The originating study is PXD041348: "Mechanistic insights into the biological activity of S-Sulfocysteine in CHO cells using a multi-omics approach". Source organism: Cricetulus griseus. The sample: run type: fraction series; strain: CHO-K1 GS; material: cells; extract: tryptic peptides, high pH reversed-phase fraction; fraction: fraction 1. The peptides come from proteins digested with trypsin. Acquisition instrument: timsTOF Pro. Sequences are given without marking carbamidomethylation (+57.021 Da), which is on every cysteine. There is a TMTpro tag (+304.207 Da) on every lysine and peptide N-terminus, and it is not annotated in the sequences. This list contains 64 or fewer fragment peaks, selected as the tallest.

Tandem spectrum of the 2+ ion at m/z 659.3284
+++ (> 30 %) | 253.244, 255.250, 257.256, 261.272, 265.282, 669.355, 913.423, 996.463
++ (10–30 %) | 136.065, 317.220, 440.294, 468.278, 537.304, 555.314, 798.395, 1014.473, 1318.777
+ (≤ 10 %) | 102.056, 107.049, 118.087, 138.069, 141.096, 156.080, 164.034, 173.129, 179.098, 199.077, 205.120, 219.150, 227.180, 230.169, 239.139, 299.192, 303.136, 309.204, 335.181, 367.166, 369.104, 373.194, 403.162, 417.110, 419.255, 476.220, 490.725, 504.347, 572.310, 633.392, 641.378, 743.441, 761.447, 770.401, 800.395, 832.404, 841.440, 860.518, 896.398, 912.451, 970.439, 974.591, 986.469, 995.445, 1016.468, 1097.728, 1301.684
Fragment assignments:
y_1	118.087
y_2	205.120
b_1	468.278
b_2	555.314
b_3	669.355
b_4	798.395
b_5	913.423
b_6	1014.473
b_2-H2O	537.304
b_5-NH3	896.398
b_6-H2O	996.463
a_4	770.401
imm(E)	102.056
Sequence: YSNEDTVSV
Match confidence: 99%
Mods: only the fixed ones
Formula: C50[13C]7H89N11[15N]2O22
Error: +0.1 ppm
Backbone bonds with an ion: 8 of 8
Order not fixed by the main ion series: none